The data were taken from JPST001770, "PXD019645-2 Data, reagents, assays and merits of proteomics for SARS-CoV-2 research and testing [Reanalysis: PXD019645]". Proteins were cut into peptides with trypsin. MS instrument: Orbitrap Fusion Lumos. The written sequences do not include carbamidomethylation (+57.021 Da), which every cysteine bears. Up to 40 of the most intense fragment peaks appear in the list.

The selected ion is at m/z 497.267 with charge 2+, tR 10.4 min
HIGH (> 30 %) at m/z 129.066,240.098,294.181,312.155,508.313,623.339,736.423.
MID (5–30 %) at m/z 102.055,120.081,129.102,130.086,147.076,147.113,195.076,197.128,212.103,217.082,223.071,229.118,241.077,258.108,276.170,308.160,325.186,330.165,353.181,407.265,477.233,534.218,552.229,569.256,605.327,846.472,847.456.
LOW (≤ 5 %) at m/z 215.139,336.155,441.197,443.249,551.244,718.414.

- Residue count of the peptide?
  The peptide has 8 residues.

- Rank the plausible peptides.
  EQIDTLFK
Assignment confidence: 0.99

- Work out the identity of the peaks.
  a1: 102.055
immonium F: 120.081
y1-18: 129.102
y1-17: 130.086
y1: 147.113
int. TL-18: 197.128
int. TL: 215.139
int. DT: 217.082
int. ID: 229.118
b2-18: 240.098
b2: 258.108
y2-18: 276.170
y2: 294.181
int. IDT-18: 312.155
int. IDT: 330.165
b3-18: 353.181
y3: 407.265
int. IDTL: 443.249
int. DTLF: 477.233
y4: 508.313
b5-18: 569.256
y5-18: 605.327
y5: 623.339
y6-18: 718.414
y6: 736.423
y7-18: 846.472
y7-17: 847.456